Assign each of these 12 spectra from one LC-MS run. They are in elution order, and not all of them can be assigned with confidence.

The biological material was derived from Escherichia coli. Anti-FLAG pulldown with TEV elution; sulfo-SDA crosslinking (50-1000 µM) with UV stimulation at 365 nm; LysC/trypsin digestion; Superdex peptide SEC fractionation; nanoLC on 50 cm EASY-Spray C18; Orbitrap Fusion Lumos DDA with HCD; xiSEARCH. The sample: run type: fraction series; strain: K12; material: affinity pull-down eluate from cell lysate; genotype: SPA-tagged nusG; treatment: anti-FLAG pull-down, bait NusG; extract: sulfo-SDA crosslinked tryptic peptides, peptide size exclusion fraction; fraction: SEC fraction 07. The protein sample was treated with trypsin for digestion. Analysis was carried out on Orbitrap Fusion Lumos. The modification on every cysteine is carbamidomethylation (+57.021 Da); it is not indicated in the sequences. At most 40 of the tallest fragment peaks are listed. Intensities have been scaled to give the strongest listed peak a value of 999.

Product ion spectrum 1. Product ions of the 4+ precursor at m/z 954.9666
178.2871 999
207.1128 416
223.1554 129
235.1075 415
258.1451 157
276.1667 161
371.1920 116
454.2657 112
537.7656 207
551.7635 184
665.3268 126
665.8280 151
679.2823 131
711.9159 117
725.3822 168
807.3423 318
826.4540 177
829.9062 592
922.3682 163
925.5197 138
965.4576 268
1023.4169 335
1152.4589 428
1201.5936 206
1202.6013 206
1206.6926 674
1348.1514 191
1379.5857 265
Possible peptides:
1) AYVGVDPVKEPIPVRPTAHYTM(+15.99)GGIETDQNCETR - uncertain
Annotated peaks:
  207.1128 a2
  235.1075 b2
  276.1667 y2
  371.1920 internal VGVD
  454.2657 internal PVKE
  679.2823 y5
  807.3423 y6
  922.3682 y7
  1023.4169 y8
  1152.4589 y9
  1379.5857 y12
Likely interfering peptide: ERYELHHHVQITDPAIVAAATLSHR, charge 3, m/z 955.50; its peaks: y8 826.4540, y9 925.5197, b7 965.4576, b9 1201.5936, y12 1206.6926

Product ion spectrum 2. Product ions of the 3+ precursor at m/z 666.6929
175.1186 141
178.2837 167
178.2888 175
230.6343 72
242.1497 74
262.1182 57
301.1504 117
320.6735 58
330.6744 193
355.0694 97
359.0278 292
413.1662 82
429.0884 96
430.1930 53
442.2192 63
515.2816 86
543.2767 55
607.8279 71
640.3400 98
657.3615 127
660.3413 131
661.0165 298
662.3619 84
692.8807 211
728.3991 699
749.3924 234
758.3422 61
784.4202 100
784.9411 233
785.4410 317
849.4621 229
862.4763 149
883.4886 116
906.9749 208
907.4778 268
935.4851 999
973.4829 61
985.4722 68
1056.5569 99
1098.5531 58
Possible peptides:
1) KGDEIAAVVLQVDAERER - secure
Calculated monoisotopic mass: 1997.0542 Da
Share of listed intensity explained: 75%
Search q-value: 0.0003
Protein match: Small ribosomal subunit protein bS1 (rpsA, P0AG69)
Annotated peaks:
  175.1186 y1
  230.6343 y3 2+
  242.1497 internal LQ
  301.1504 b3
  330.6744 y5 2+
  413.1662 b4-NH3
  430.1930 b4
  515.2816 a5
  543.2767 b5
  607.8279 y10 2+
  657.3615 y11 2+
  660.3413 y5
  661.0165 p-NH3 3+
  692.8807 y12 2+
  728.3991 y13 2+
  758.3422 y6-NH3
  784.4202 b8
  784.9411 y14 2+
  785.4410 y14 2+ 13C
  849.4621 y15 2+
  883.4886 b9
  906.9749 y16 2+
  907.4778 y16 2+ 13C
  935.4851 y17 2+
  985.4722 y8-NH3
  1098.5531 y9-NH3

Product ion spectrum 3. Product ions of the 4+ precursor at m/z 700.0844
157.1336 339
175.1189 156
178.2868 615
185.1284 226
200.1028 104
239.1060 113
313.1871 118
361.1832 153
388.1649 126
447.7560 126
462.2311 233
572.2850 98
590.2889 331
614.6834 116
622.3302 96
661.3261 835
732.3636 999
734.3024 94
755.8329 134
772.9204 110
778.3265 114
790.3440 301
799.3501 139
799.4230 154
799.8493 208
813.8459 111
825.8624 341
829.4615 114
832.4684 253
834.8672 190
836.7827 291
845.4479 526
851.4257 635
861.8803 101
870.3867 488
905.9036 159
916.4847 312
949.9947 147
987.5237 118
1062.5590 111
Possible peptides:
1) LAQMQQLSHQDDDSAAAAALAAQTGER - secure
Calculated monoisotopic mass: 2796.3097 Da
Share of listed intensity explained: 68%
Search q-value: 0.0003
Protein match: Protein translocase subunit SecA (secA, Q8X996)
Annotated peaks:
  157.1336 a2
  175.1189 y1
  185.1284 b2
  200.1028 internal AQ
  313.1871 b3
  361.1832 y3
  388.1649 internal QMQ
  462.2311 y4
  572.2850 b5
  590.2889 y5
  661.3261 y6
  732.3636 y7
  755.8329 b13 2+
  790.3440 b14-H2O 2+
  799.3501 b14 2+
  799.8493 b14 2+ 13C
  825.8624 b15-H2O 2+
  834.8672 b15 2+
  845.4479 y8
  861.8803 b16-NH3 2+
  870.3867 b16 2+
  905.9036 b17 2+
  916.4847 y9
  987.5237 y10

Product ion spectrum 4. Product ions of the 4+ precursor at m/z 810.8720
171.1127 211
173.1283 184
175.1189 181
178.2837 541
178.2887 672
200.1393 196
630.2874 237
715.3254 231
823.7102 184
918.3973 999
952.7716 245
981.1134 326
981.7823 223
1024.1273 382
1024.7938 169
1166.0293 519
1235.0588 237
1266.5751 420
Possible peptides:
1) GIESVTDAHGYQTMLAHYGYKPEMEQER - probable
Calculated monoisotopic mass: 3239.4652 Da
Share of listed intensity explained: 53%
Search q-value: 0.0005
Protein match: HTH-type transcriptional regulator GntR (gntR, P0ACP5)
Annotated peaks:
  171.1127 b2
  175.1189 y1
  715.3254 y11 2+
  918.3973 y7
  981.1134 y25 3+
  1024.1273 y26 3+
  1166.0293 y19 2+
  1266.5751 y10

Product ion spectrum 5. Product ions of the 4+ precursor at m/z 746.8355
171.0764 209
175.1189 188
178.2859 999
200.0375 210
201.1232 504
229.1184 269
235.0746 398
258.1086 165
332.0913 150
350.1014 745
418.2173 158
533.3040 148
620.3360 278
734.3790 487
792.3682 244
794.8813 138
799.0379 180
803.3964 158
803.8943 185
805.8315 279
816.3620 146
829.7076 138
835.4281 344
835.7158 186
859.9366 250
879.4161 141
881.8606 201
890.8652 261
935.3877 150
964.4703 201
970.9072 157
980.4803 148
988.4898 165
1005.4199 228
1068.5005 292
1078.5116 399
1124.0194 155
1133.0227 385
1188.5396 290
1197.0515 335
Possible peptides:
1) SM(+15.99)DLEQECEQLREELNETNSETKR - secure
Calculated monoisotopic mass: 2983.3135 Da
Share of listed intensity explained: 66%
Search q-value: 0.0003
Protein match: DNA-directed RNA polymerase subunit beta' (rpoC, P0A8T8)
Annotated peaks:
  171.0764 b2-CH4SO
  175.1189 y1
  201.1232 internal DL-CO
  229.1184 internal DL
  235.0746 b2
  258.1086 internal EQ
  332.0913 b3-H2O
  350.1014 b3
  418.2173 y7 2+
  533.3040 y4
  620.3360 y5
  734.3790 y6
  794.8813 y13-NH3 2+
  803.3964 y13 2+
  803.8943 y13 2+ 13C
  835.4281 y7
  859.9366 y14 2+
  964.4703 y8
  988.4898 y16 2+
  1068.5005 y17 2+
  1078.5116 y9
  1124.0194 y18-H2O 2+
  1133.0227 y18 2+
  1188.5396 y19-NH3 2+
  1197.0515 y19 2+

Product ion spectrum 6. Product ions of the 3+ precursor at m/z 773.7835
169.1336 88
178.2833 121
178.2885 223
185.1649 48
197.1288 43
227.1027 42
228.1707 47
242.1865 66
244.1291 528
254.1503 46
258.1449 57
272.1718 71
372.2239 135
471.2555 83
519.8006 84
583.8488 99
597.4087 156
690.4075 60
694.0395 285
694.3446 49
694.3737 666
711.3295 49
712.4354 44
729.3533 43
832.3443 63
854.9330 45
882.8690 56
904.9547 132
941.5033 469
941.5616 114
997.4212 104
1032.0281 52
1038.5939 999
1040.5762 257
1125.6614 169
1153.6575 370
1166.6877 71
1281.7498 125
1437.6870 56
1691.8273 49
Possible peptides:
1) VLGRVTAEDVLKPGTADILVPR - probable
Calculated monoisotopic mass: 2318.3322 Da
Share of listed intensity explained: 52%
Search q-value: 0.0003
Protein match: DNA-directed RNA polymerase subunit beta' (rpoC, P0A8T8)
Annotated peaks:
  169.1336 internal VP-CO
  185.1649 a2
  197.1288 internal VP
  242.1865 a3
  272.1718 y2
  471.2555 b9 2+
  519.8006 y10 2+
  583.8488 y11 2+
  597.4087 y5
  712.4354 y6
  941.5033 b9
  1038.5939 y10
  1040.5762 b10
  1125.6614 a11
  1153.6575 b11
  1166.6877 y11
  1281.7498 b12

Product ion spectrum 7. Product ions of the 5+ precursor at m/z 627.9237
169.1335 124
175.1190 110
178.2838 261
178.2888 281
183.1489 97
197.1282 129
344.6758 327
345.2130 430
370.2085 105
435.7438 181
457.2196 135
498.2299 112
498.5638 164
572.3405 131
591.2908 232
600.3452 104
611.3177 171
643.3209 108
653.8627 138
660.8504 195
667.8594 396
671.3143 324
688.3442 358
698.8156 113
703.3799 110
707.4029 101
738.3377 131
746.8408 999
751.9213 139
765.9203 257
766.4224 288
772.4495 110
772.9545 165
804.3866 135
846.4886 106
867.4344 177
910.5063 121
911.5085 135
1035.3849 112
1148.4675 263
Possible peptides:
1) TFAHVDPVKEPIPVIPTCHYMMGGIPTK - probable
Calculated monoisotopic mass: 3134.5755 Da
Share of listed intensity explained: 50%
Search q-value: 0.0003
Protein match: Succinate dehydrogenase flavoprotein subunit (sdhA, P0AC43)
Annotated peaks:
  169.1335 internal PV-CO
  197.1282 internal PV
  345.2130 y3
  457.2196 b4
  498.2299 y13 3+
  498.5638 y13 3+ 13C
  572.3405 y6
  611.3177 b11 2+
  643.3209 a6
  667.8594 b12 2+
  671.3143 b6
  703.3799 y7
  746.8408 y13 2+
  765.9203 b14 2+
  766.4224 b14 2+ 13C
  867.4344 b8

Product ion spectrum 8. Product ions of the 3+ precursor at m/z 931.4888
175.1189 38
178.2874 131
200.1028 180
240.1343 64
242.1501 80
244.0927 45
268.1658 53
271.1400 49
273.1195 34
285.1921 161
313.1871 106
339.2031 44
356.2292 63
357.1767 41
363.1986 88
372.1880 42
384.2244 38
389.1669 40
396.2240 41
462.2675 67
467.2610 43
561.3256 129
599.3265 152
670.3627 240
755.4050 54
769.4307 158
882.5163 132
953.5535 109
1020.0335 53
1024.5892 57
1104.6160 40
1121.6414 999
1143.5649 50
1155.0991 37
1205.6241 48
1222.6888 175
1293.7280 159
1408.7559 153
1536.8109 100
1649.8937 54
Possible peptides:
1) AAGLATGNVSTAELQDATPAALVAHVTSR - secure
Calculated monoisotopic mass: 2791.4464 Da
Share of listed intensity explained: 91%
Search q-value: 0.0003
Protein match: Alkaline phosphatase (phoA, P00634)
Annotated peaks:
  175.1189 y1
  200.1028 b3
  240.1343 internal PAA
  242.1501 internal LQ
  244.0927 internal QD
  271.1400 internal GNV
  273.1195 internal TGN
  285.1921 a4
  313.1871 b4
  356.2292 a5
  357.1767 internal LQD
  363.1986 y3
  372.1880 internal TGNV
  384.2244 b5
  389.1669 internal STAE
  462.2675 y4
  467.2610 b6-H2O
  561.3256 y11 2+
  599.3265 y5
  670.3627 y6
  755.4050 b9
  769.4307 y7
  882.5163 y8
  953.5535 y9
  1024.5892 y10
  1104.6160 y11-NH3
  1121.6414 y11
  1143.5649 b13
  1222.6888 y12
  1293.7280 y13
  1408.7559 y14
  1536.8109 y15
  1649.8937 y16

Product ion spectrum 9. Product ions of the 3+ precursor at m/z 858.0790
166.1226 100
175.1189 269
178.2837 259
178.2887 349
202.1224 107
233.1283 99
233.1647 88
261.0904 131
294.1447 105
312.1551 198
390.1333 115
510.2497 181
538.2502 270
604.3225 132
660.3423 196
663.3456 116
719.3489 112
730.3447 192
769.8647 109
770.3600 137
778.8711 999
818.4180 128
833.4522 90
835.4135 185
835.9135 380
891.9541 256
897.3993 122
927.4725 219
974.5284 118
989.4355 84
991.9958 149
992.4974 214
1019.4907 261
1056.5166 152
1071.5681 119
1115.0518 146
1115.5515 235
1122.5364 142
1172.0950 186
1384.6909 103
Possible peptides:
1) ESIMEEALLPPVEDFPDAEERR - probable
Calculated monoisotopic mass: 2571.2163 Da
Share of listed intensity explained: 56%
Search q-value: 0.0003
Protein match: DNA helicase IV (helD, P15038)
Annotated peaks:
  175.1189 y1
  261.0904 internal ME
  312.1551 b3-H2O
  390.1333 internal MEE
  510.2497 y8 2+
  538.2502 internal PPVED
  660.3423 y5
  730.3447 y12 2+
  769.8647 y13-H2O 2+
  770.3600 y13-NH3 2+
  778.8711 y13 2+
  835.4135 y14 2+
  891.9541 y15 2+
  927.4725 y16 2+
  991.9958 y17 2+
  992.4974 y17 2+ 13C
  1019.4907 y8
  1056.5166 y18 2+

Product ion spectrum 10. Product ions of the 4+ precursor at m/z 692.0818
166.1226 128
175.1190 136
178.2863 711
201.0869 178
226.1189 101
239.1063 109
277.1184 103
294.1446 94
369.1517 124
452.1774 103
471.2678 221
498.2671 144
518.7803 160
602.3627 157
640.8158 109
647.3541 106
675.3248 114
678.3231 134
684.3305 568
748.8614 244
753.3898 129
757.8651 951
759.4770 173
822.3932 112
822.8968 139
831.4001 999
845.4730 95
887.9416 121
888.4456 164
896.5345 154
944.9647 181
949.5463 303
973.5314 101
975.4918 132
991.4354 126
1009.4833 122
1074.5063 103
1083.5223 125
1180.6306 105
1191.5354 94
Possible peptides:
1) EAAESLFENLFFSEDRYDLSAVGR - probable
Calculated monoisotopic mass: 2764.2980 Da
Share of listed intensity explained: 61%
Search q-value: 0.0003
Protein match: DNA-directed RNA polymerase subunit beta (rpoB, P0A8V4)
Annotated peaks:
  175.1190 y1
  201.0869 b2
  277.1184 internal FE
  471.2678 y5-H2O
  518.7803 y9 2+
  602.3627 y6
  640.8158 y11 2+
  675.3248 y12-H2O 2+
  684.3305 y12 2+
  748.8614 y13-H2O 2+
  757.8651 y13 2+
  822.3932 y14-H2O 2+
  822.8968 y14-H2O 2+ 13C
  831.4001 y14 2+
  887.9416 y15 2+
  888.4456 y15 2+ 13C
  944.9647 y16 2+
  991.4354 b9
  1009.4833 y17 2+
  1074.5063 y18-NH3 2+

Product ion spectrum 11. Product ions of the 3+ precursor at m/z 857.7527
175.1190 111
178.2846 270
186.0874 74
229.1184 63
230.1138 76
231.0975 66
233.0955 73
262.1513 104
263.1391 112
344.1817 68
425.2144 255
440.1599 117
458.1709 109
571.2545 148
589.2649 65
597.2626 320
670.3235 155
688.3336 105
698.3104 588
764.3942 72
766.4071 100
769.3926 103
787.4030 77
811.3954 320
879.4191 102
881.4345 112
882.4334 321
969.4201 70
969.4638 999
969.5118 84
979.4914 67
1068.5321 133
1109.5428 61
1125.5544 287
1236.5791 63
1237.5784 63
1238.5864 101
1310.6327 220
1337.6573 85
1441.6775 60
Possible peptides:
1) EMGTGLVVTELMGQGVSAITGDYSR - secure
Calculated monoisotopic mass: 2570.2356 Da
Share of listed intensity explained: 77%
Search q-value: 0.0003
Protein match: Metalloprotease PmbA (pmbA, P0AFK1)
Annotated peaks:
  175.1190 y1
  186.0874 internal GQ
  231.0975 internal TE
  233.0955 a2
  262.1513 y2
  344.1817 internal TEL
  425.2144 y3
  458.1709 b5-H2O
  571.2545 b6-H2O
  589.2649 b6
  597.2626 y5
  670.3235 b7-H2O
  688.3336 b7
  698.3104 y6
  769.3926 b8-H2O
  787.4030 b8
  811.3954 y7
  882.4334 y8
  969.4638 y9
  1068.5321 y10
  1125.5544 y11
  1236.5791 y12-NH3
  1237.5784 y12-NH3 13C
  1310.6327 y13
  1441.6775 y14

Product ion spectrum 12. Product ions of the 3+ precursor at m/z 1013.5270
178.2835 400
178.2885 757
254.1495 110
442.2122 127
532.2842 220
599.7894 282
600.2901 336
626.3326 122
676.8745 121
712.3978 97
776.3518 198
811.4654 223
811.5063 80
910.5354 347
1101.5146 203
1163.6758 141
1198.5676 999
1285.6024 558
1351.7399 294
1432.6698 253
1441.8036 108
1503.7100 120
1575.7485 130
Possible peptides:
1) SGVGGGILAVVPGVMGIAAFSPPLDEDGNSVR - probable
Calculated monoisotopic mass: 3037.5543 Da
Share of listed intensity explained: 72%
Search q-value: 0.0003
Protein match: Glutaminase 1 (glsA1, P77454)
Annotated peaks:
  254.1495 internal VPG
  442.2122 internal PGVMG
  532.2842 y5
  599.7894 y11 2+
  600.2901 y11 2+ 13C
  712.3978 b9
  776.3518 y7
  811.4654 b10
  910.5354 b11
  1101.5146 y10
  1163.6758 b14
  1198.5676 y11
  1285.6024 y12
  1351.7399 b16
  1432.6698 y13
  1503.7100 y14